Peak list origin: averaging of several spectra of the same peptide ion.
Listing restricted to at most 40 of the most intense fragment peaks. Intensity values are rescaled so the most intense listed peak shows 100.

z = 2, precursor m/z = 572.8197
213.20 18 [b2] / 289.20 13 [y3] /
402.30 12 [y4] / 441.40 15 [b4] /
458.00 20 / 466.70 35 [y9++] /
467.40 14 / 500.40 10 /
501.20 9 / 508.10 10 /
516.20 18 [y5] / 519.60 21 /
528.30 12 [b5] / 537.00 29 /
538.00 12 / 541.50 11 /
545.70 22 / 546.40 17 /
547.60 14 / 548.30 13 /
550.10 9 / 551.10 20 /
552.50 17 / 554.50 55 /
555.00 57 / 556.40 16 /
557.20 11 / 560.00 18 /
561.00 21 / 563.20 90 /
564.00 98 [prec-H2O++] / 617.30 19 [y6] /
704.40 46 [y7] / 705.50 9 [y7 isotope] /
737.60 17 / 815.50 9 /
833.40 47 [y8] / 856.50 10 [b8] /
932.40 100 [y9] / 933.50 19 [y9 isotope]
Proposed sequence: IVVESTNLGGR, almost certain, 99%
Modifications: none
Molecular formula: C48H85N15O17
Intensity explained: 47%
Backbone bonds with an ion: 7 of 10
From protein: DNA polymerase alpha subunit B (spb70, O74946)

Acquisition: Species: Schizosaccharomyces pombe. The fragments were produced by CID. Fragment m/z values are accurate only to about 0.5.